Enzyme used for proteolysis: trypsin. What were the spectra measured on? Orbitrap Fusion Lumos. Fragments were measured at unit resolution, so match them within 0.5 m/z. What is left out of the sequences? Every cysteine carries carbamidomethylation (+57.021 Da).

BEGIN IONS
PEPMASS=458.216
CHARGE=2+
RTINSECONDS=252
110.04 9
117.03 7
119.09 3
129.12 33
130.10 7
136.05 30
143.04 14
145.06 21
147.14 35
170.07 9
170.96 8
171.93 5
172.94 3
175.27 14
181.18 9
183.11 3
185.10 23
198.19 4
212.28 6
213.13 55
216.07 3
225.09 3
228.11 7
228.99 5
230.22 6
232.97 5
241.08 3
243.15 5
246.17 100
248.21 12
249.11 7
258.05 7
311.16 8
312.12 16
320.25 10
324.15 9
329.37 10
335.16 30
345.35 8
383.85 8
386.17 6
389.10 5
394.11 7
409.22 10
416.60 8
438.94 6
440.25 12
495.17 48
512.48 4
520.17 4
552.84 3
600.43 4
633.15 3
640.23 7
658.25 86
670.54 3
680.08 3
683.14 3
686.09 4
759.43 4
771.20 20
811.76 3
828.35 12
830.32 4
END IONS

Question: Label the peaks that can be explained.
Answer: 147.14 -> y_1 | 335.16 -> y_3 | 495.17 -> y_4 | 658.25 -> y_5 | 771.20 -> y_6 | 386.17 -> y_6 2+ | 828.35 -> y_7 | 145.06 -> b_2 | 258.05 -> b_3 | 129.12 -> y_1-H2O | 117.03 -> a_2 | 248.21 -> y_2 or y_4 2+ | 136.05 -> Y immonium

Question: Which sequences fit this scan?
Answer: SGLYCSTK
Estimated confidence: near certain, 99%
Next best: none in contention

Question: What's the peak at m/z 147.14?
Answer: The peak at m/z 147.14 belongs to y_1, i.e. the last residue (K), charge 1+.

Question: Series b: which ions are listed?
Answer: b2 and b3.

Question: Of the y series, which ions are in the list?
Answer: y1, y3, y4, y5, y6 and y7.

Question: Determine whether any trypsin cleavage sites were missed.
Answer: No missed sites.